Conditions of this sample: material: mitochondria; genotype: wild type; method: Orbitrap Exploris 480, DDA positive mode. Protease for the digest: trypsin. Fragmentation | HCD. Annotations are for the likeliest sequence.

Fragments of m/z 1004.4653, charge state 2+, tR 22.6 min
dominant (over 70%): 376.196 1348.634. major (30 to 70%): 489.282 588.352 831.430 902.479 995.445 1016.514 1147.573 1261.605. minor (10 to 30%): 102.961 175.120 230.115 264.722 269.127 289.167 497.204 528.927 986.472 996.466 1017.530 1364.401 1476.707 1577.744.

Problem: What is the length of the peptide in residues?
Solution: Residues: 19.

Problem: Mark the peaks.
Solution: 175.120 y1, 289.167 y2, 376.196 y3, 489.282 y4, 588.352 y5, 831.430 y7, 902.479 y8, 1016.514 y9, 1147.573 y10, 1261.605 y11, 1348.634 y12, 1476.707 y13, 1577.744 y14, 230.115 b2, 269.127 b3-H2O, 995.445 prec-H2O^2

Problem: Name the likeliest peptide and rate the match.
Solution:
* QTGSGTQSNMNANEVISNR 99%

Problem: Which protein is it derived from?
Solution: Fumarate hydratase, mitochondrial (FUM1, P08417), residues 121 to 139.

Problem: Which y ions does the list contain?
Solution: y1, y2, y3, y4, y5, y7, y8, y9, y10, y11, y12, y13 and y14.